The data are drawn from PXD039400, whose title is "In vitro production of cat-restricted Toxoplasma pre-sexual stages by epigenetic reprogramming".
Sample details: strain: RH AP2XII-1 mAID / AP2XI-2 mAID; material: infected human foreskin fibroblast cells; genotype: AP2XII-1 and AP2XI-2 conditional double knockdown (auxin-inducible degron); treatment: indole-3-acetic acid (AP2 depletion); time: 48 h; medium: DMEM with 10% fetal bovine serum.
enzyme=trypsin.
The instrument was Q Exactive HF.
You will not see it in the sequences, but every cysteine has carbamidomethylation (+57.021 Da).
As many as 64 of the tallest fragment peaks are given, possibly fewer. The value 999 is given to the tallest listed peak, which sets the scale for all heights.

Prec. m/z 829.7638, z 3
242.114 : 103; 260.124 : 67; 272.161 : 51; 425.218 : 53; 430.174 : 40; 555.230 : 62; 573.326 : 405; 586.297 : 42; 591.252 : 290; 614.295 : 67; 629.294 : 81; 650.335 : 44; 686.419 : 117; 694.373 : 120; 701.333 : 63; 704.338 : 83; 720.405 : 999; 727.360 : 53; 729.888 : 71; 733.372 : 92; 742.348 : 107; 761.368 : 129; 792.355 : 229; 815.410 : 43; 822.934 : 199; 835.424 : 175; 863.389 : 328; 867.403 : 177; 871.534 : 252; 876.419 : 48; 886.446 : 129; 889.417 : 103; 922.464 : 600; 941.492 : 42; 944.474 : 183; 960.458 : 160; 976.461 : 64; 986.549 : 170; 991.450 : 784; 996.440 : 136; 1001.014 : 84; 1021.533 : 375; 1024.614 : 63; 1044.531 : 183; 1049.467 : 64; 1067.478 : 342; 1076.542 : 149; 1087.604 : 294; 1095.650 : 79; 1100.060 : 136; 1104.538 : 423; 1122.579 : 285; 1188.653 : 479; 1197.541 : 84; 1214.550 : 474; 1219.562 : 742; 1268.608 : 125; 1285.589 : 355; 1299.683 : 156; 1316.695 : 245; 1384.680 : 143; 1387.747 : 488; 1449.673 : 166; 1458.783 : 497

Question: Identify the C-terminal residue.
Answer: Residue: lysine (K).

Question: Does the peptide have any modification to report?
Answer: No, nothing to report.

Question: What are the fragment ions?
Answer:
573.326	y5
686.419	y6
871.534	y8
986.549	y9
1087.604	y10
1188.653	y11
1316.695	y12
1387.747	y13
694.373	y13(2+)
1458.783	y14
729.888	y14(2+)
822.934	y15(2+)
944.474	y17(2+)
1001.014	y18(2+)
1044.531	y19(2+)
272.161	b3
1299.683	y12-NH3
650.335	y12-NH3(2+)
1100.060	y20-NH3(2+)
430.174	int NEW

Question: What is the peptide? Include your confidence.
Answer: {"SALQSINEWAAQTTDGKLPEVTK": 0.99}
Apparently also in the isolation window: TSALAFAEYLHQSGY [z=2] - b3 260.124, y5 591.252, y6 704.338, y7 867.403, y8 996.440, y9 1067.478, y10 1214.550, y11 1285.589